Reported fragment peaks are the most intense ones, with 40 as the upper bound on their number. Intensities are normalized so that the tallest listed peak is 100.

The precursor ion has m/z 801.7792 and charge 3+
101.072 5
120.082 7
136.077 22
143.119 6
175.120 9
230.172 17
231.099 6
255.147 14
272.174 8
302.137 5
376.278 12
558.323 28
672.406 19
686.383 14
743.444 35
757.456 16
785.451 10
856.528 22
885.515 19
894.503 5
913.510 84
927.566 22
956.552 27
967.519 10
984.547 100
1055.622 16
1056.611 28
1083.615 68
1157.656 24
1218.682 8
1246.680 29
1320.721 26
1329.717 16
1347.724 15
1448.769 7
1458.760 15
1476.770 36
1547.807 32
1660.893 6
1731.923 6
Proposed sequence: [TMT6plex]-RGDQVQAVYTEALAISVTPR (confidence 0.99)
Calculated mass: 2402.3121 Da
Mass error: +1.5 ppm
Backbone bonds with an ion: 14 of 19
Source protein: DUF5666 domain-containing protein (H16_A2157, Q0K9R7)
Protein positions: 173-192
Species: Cupriavidus necator
Ions assigned: 175.120 (y1), 272.174 (y2), 672.406 (y6), 743.444 (y7), 856.528 (y8), 927.566 (y9), 1056.611 (y10), 1157.656 (y11), 1320.721 (y12), 558.323 (b3), 686.383 (b4), 785.451 (b5), 913.510 (b6), 984.547 (b7), 1083.615 (b8), 1246.680 (b9), 1347.724 (b10), 1476.770 (b11), 1547.807 (b12), 1660.893 (b13), 1731.923 (b14), 255.147 (y2-17), 967.519 (b7-17), 1329.717 (b10-18), 1458.760 (b11-18), 757.456 (a5), 885.515 (a6), 956.552 (a7), 1055.622 (a8), 1218.682 (a9), 1448.769 (a11), 231.099 (internal TE), 302.137 (internal TEA), 101.072 (immonium Q), 136.077 (immonium Y), 230.172 (tag ion)

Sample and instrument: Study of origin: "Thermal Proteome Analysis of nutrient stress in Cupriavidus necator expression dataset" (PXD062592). The sample under study is from Cupriavidus necator H16. The sample: strain: H16; material: cells. The proteins underwent trypsin digestion. Recorded on Q Exactive. Peaks come from MaxQuant's processed lists, in which most multiply charged fragments are given as 1+.